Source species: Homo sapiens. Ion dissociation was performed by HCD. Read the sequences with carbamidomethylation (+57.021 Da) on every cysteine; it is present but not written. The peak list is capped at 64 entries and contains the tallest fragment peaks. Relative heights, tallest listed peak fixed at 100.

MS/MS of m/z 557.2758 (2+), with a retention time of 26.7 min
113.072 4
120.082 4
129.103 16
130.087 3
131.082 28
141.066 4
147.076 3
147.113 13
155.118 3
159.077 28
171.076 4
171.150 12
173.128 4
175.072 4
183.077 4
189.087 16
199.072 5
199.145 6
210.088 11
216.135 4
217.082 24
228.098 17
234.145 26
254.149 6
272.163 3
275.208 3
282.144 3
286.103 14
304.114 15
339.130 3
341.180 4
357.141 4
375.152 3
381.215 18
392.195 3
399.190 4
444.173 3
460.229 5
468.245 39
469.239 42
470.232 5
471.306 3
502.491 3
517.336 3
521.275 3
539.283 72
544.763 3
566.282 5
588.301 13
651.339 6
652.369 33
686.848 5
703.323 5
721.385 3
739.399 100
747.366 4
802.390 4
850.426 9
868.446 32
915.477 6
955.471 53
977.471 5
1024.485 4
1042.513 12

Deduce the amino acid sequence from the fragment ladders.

Charge 2+ and m/z 557.2758 put the neutral mass of the precursor at 1112.537 Da.

y series | from C-terminus | start H2O + H+ (19.018):
y1 147.113: +128.095 = K
y2 234.145: +87.032 = S
y3 381.215: +147.070 = F
y4 468.245: +87.030 = S
y5 539.283: +71.038 = A
y6 652.369: +113.086 = L/I
y7 739.399: +87.030 = S
y8 868.446: +129.047 = E
y9 955.471: +87.025 = S
y10 1042.513: +87.042 = S
Step from the final y ion to the whole peptide (MH+): 71.03 = A

Start at 1.007 (a proton) and follow the b series from the N-terminus:
b2 159.077: +158.070 = perhaps A + S, or G + T (order unknown)
b4 375.152: +216.075 = perhaps D + T, or E + S (order unknown)

ASSESIASFSK, calculated mass 1112.535 Da, is the peptide that was matched. These steps cannot tell L from I.

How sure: 0.99
Fragment ions:
- 120.08: F immonium
- 129.10: y1-H2O
- 130.09: y1-NH3
- 131.08: a2
- 141.07: b2-H2O
- 147.08: int SS-CO
- 147.11: y1
- 159.08: b2
- 175.07: int SS
- 189.09: int SE-CO
- 199.07: int SE-H2O
- 216.14: y2-H2O
- 217.08: int SE
- 228.10: b3-H2O
- 234.15: y2
- 254.15: int SIA-H2O
- 272.16: int SIA
- 286.10: int SSE-H2O
- 304.11: int SSE
- 357.14: b4-H2O
- 375.15: b4
- 381.22: y3
- 444.17: b5-H2O
- 468.25: y4
- 469.24: y9-H2O++
- 521.28: y5-H2O
- 539.28: y5
- 652.37: y6
- 721.39: y7-H2O
- 739.40: y7
- 850.43: y8-H2O
- 868.45: y8
- 955.47: y9
- 1024.49: y10-H2O
- 1042.51: y10